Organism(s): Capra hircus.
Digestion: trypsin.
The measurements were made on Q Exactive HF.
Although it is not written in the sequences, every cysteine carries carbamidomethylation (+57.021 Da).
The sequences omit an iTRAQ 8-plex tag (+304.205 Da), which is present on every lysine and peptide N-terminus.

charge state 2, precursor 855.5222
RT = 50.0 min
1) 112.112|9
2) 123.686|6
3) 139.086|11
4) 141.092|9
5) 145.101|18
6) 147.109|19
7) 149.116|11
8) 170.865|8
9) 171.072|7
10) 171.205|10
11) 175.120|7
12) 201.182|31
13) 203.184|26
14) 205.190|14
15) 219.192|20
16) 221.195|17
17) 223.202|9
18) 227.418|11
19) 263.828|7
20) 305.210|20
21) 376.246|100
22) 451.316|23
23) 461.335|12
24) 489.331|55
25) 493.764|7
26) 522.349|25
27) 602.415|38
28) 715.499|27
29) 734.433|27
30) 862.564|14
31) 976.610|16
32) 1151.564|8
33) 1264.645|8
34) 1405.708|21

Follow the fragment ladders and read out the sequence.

Precursor (2+) at m/z 855.5222: neutral mass 1709.030 Da.

The y series goes from the C-terminus, and its starting value is water plus a proton (19.018):
y1 451.316: +432.298 = K(+304.21)
y2 522.349: +71.033 = A
y4 734.433: +212.084 = a gap consistent with D + P
From the last y ion to the whole peptide (MH+): 975.60 = a stretch of undetermined residues

The b series goes from the N-terminus, and its starting value is a proton (1.007):
b1 376.246: +375.239 = A with the terminal +304.21
b2 489.331: +113.085 = L/I
b3 602.415: +113.084 = L/I
b4 715.499: +113.084 = L/I
b5 862.564: +147.065 = F
b6 976.610: +114.046 = N

Partial sequence: ALLLFN<gap 212.084>AK. Mass does not tell L from I, so L stands for either.

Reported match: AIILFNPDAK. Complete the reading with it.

212.084 Da is PD, whose residues add up to 212.080.
Calculated mass 1709.034 Da; observed 1709.030 Da.

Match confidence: firm
Fragment assignments: y1 (451.316) | y2 (522.349) | y4 (734.433) | b1 (376.246) | b2 (489.331) | b3 (602.415) | b4 (715.499) | b5 (862.564) | b6 (976.610) | a2 (461.335) | cleaved tag (305.210)